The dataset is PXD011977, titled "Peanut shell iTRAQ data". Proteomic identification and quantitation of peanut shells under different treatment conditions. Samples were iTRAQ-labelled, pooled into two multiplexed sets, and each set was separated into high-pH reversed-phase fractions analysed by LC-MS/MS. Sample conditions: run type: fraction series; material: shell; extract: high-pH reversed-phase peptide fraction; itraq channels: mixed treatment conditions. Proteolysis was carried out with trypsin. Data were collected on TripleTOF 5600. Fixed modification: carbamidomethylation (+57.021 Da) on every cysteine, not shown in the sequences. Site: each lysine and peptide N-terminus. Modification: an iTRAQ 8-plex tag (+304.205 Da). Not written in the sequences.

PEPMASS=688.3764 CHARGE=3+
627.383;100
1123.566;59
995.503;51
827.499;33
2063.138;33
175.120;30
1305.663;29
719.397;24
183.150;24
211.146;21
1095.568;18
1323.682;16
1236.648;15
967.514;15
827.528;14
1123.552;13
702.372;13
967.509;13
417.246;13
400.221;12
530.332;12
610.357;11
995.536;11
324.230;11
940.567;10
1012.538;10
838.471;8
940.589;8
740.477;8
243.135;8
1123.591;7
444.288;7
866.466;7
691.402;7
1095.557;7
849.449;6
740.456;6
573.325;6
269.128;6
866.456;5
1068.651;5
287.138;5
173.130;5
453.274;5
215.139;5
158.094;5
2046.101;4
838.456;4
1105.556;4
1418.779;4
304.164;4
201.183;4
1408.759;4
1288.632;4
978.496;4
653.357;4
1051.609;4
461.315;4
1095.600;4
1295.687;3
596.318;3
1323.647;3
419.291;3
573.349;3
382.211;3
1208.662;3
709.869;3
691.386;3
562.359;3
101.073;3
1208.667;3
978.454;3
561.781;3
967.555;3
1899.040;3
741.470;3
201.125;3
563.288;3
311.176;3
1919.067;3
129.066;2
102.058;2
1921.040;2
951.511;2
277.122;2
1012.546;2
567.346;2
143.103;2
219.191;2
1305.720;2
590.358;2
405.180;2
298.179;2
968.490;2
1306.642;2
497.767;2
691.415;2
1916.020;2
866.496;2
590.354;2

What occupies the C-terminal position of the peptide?
R (arginine).

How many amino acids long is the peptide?
Residues: 14.

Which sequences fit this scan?
REEFEQLSIPILER - secure

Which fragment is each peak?
158.09 y1-NH3+, 173.13 internal-LS-CO, 175.12 y1+, 183.15 internal-IP-CO, 201.13 internal-LS, 211.15 internal-IP, 215.14 internal-LE-CO, 243.14 internal-LE, 287.14 y2-NH3+, 298.18 internal-SIP, 304.16 y2+, 324.23 internal-IPI, 400.22 y3-NH3+, 405.18 internal-FEQ, 417.25 y3+, 453.27 internal-PILE, 461.32 b1+, 530.33 y4+, 562.36 a2+, 573.33 b2-NH3+, 590.36 b2+, 610.36 y5-NH3+, 627.38 y5+, 691.40 a3+, 702.37 b3-NH3+, 709.87 b9-H2O++, 719.40 b3+, 740.46 y6+, 827.50 y7+, 838.47 a4+, 849.45 b4-NH3+, 866.47 b4+, 940.59 y8+, 967.51 a5+, 978.50 b5-NH3+, 995.50 b5+, 1051.61 y9-NH3+, 1068.65 y9+, 1095.57 a6+, 1105.56 b6-H2O+, 1123.57 b6+, 1208.66 a7+, 1236.65 b7+, 1295.69 a8+, 1305.66 b8-H2O+, 1306.64 b8-NH3+, 1323.68 b8+, 1418.78 b9-H2O+, 2063.14 prec+

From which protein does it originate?
Uncharacterized protein (Ahy_A07g037359, A0A445CIH8), residues 300 to 313.

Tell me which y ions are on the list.
y1, y2, y3, y4, y5, y6, y7, y8 and y9.